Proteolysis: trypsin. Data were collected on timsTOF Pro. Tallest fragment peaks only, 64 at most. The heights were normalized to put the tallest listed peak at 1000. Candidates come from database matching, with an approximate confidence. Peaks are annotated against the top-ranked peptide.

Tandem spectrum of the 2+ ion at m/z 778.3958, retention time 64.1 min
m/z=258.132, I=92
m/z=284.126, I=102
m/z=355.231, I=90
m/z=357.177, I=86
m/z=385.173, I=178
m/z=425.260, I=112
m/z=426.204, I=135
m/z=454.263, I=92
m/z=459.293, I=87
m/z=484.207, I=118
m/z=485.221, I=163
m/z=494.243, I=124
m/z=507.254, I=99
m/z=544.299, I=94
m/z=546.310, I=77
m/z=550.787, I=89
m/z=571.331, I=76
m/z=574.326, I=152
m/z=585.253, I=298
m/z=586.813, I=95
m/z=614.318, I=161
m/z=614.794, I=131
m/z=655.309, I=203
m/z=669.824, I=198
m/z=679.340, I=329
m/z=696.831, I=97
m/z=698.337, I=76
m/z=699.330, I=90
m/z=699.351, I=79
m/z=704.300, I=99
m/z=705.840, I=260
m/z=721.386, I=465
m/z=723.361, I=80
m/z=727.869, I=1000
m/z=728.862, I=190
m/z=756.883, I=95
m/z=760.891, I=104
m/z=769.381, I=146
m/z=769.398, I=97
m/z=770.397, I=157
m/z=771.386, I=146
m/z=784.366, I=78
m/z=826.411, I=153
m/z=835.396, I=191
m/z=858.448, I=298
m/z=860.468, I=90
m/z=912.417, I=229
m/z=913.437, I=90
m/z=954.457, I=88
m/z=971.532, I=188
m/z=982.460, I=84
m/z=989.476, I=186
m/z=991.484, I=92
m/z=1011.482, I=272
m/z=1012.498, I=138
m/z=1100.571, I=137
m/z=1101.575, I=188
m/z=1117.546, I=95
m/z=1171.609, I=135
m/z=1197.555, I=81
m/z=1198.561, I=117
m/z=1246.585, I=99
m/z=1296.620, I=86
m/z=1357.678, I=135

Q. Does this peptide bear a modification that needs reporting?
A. No.

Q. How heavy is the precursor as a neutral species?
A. 1554.777 Da, which is the difference m/z − 1.00728 multiplied by 2.

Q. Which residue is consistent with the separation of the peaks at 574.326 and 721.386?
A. A difference of 147.060 is observed; it matches phenylalanine (F), residue mass 147.068.

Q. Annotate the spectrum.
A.
mz,ion
727.869,y13 2+
721.386,y6
679.340,y12 2+
858.448,y7
585.253,b6
669.824,b12 2+
835.396,b8
971.532,y8
385.173,b4
574.326,y5
769.381,precursor-H2O 2+
1100.571,y9
1171.609,y10
1357.678,y12
484.207,PGEAE internal
284.126,PGE internal
696.831,b13-NH3 2+
550.787,y9 2+
357.177,a4
982.460,b9
698.337,b7

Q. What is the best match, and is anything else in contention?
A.
- TPGEAEIHFLENAK (confidence 0.99)

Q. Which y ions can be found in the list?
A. y5, y6, y7, y8, y9, y10, y12 and y13.

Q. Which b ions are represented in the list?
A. b4, b6, b7, b8, b9 and b12.

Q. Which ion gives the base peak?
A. m/z 727.869 is assigned as y13 2+, that is, the last 13 residues (PGEAEIHFLENAK), charge 2+.

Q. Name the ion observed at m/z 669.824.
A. The ion b12 2+ gives the peak at m/z 669.824; it corresponds to the first 12 residues (TPGEAEIHFLEN), charge 2+.